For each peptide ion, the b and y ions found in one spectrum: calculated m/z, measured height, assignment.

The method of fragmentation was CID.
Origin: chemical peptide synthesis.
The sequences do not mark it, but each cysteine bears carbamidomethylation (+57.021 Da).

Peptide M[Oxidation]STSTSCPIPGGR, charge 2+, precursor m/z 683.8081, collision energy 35
232.140: 8 <y2>
235.075: 30 <b2>
289.162: 15 <y3>
336.122: 12 <b3>
386.215: 999 <y4>
422.211: 1 <y8^2>
423.154: 12 <b4>
472.735: 1 <y9^2>
499.299: 13 <y5>
516.251: 1 <y10^2>
524.202: 13 <b5>
566.774: 9 <y11^2>
596.352: 293 <y6>
610.290: 6 <y12^2>
611.234: 25 <b6>
756.382: 120 <y7>
771.265: 54 <b7>
843.414: 112 <y8>
868.318: 4 <b8>
944.462: 59 <y9>
981.402: 516 <b9>
1031.494: 94 <y10>
1078.454: 18 <b10>
1132.542: 42 <y11>
1135.476: 12 <b11>
1192.497: 10 <b12>

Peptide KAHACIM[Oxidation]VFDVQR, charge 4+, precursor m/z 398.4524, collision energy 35
136.750: 1 <b4^3>
152.092: 4 <y2^2>
169.103: 4 <b3^2>
175.119: 40 <y1>
190.094: 1 <b5^3>
200.139: 4 <b2>
201.627: 37 <y3^2>
204.621: 1 <b4^2>
259.140: 42 <y4^2>
276.800: 51 <b7^3>
303.178: 146 <y2>
309.823: 43 <b8^3>
332.674: 87 <y5^2>
337.198: 13 <b3>
341.179: 22 <b6^2>
358.846: 328 <b9^3>
382.208: 31 <y6^2>
397.188: 1 <b10^3>
402.246: 61 <y3>
408.235: 5 <b4>
414.696: 194 <b7^2>
430.211: 45 <b11^3>
455.726: 34 <y7^2>
464.231: 999 <b8^2>
464.557: 999 <y11^3>
488.236: 31 <y12^3>
512.268: 17 <y8^2>
517.273: 750 <y4>
537.765: 66 <b9^2>
568.266: 6 <b5>
592.284: 2 <y9^2>
595.278: 294 <b10^2>
644.812: 11 <b11^2>
664.341: 55 <y5>
681.350: 2 <b6>
696.332: 1 <y11^2>
763.410: 4 <y6>
828.385: 2 <b7>
910.445: 1 <y7>
927.454: 1 <b8>

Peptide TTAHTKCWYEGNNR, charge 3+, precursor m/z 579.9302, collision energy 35
175.119: 39 <y1>
202.106: 5 <y3^2>
203.103: 67 <b2>
230.617: 6 <y4^2>
274.140: 22 <b3>
289.162: 18 <y2>
295.138: 10 <y5^2>
320.674: 7 <b6^2>
376.670: 45 <y6^2>
400.690: 66 <b7^2>
403.205: 44 <y3>
411.199: 149 <b4>
460.226: 799 <y4>
469.709: 30 <y7^2>
493.729: 353 <b8^2>
549.725: 232 <y8^2>
575.261: 2 <b9^2>
589.269: 934 <y5>
613.772: 184 <y9^2>
639.782: 187 <b10^2>
640.341: 251 <b6>
664.296: 778 <y10^2>
668.293: 29 <b11^2>
732.826: 799 <y11^2>
752.332: 552 <y6>
768.344: 999 <y12^2>
782.336: 70 <b13^2>
800.372: 29 <b7>
818.868: 28 <y13^2>
938.411: 91 <y7>
986.451: 51 <b8>
1098.442: 50 <y8>
1149.515: 12 <b9>
1226.537: 15 <y9>
1327.585: 8 <y10>